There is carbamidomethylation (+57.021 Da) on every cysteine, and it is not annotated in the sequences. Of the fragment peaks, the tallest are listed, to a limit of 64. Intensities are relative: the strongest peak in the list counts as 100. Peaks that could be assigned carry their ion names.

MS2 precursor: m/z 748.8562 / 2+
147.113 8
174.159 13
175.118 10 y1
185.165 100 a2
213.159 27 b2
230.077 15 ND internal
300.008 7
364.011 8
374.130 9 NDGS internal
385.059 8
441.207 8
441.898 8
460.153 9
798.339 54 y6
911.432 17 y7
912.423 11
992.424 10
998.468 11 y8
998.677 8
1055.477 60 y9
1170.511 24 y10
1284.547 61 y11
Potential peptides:
* LVNDGSLSEEMFR | near certain
Formula: C63H101N17O23S
Calculated monoisotopic mass: 1495.6977 Da
Error: +0.1 ppm
Cleavages seen: 7 of 12
Protein match: Myosin-4 (unc-54, P02566)
Protein positions: 754-766
Measured neutral mass: 1495.698 Da
Order not fixed by the main ion series: L1-V2, S8-F12

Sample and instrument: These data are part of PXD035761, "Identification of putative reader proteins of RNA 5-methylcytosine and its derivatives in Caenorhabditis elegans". Source organism: Caenorhabditis elegans. Sample conditions: material: whole worm lysate, RNA bait pulldown; time: gravid adult; medium: NGM plates with E. coli HB101. The peptides come from proteins digested with trypsin. Run on Q Exactive. Fragment peaks have been charge-reduced to 1+ wherever their charge could be determined.